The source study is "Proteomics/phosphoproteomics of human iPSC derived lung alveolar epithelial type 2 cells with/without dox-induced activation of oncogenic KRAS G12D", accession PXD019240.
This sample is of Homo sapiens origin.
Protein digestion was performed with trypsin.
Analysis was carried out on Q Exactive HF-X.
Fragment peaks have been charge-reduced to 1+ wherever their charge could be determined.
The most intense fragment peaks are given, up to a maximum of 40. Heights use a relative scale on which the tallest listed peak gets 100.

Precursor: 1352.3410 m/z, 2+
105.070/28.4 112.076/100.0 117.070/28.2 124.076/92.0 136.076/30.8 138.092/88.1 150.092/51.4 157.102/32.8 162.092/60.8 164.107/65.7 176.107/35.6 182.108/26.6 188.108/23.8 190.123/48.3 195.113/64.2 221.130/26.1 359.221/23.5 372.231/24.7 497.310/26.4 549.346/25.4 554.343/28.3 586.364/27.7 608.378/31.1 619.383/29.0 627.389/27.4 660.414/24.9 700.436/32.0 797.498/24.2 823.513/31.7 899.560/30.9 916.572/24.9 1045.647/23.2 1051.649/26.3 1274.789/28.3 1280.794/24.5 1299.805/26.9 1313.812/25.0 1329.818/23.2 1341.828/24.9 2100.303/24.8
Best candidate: no confident match
Precursor neutral mass: 2702.667 Da